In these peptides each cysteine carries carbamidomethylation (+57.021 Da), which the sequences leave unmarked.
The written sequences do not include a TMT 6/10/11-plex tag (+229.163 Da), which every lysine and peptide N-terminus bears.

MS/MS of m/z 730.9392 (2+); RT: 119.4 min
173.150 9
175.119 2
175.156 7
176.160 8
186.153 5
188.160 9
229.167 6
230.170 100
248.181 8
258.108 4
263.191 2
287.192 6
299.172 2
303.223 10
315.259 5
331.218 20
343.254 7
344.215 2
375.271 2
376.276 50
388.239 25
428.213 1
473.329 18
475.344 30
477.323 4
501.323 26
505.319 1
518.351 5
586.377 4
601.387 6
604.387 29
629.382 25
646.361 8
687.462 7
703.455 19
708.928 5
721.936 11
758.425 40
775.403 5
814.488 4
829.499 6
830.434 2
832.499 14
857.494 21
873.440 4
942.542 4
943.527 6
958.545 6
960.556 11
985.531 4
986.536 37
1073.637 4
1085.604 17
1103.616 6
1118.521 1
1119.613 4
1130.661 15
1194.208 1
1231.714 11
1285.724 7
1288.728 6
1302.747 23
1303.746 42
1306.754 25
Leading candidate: TGLQEVEVK
Chance of being right: 99%
Chemical formula: C59[13C]8H115N13[15N]2O20; Theoretical neutral mass: 1459.8652 Da; Error: -0.9 ppm; Matched intensity: 70%; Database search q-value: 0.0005; Protein: Complement C3 (C3, P01024); Measured neutral mass: 1459.864 Da; Order not shown by the fragments: none
Fragment ions:
  230.170 cleaved tag
  258.108 int QE
  299.172 int GLQ
  303.223 a1
  331.218 b1
  376.276 y1
  388.239 b2
  428.213 int GLQE
  473.329 a3
  475.344 y2
  501.323 b3
  586.377 y3-H2O
  601.387 a4
  604.387 y3
  629.382 b4
  703.455 y4
  721.936 precursor-H2O++
  758.425 b5
  814.488 y5-H2O
  829.499 a6
  832.499 y5
  857.494 b6
  942.542 y6-H2O
  943.527 y6-NH3
  958.545 a7
  960.556 y6
  986.536 b7
  1073.637 y7
  1085.604 b8
  1130.661 y8
Looks chimeric with: ITSDEPLTK, charge 2, m/z 731.43; its peaks: y2 477.323, b4 646.361, y4 687.462, b5 775.403, y8 1119.613

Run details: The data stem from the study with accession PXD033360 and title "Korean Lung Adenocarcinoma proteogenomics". The biological material was derived from Homo sapiens. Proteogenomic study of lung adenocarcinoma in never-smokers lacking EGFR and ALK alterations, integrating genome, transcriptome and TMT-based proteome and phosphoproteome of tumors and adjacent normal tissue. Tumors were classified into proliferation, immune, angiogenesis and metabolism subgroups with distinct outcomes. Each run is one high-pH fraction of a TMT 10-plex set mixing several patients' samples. Experimental condition: material: lung tissue; clinical group: never-smoker lung adenocarcinoma without EGFR or ALK alteration; extract: tryptic peptides, high-pH reversed-phase fraction, global proteome; fraction: 10. The proteins were cleaved with trypsin. Which instrument and fragmentation? Q Exactive and HCD.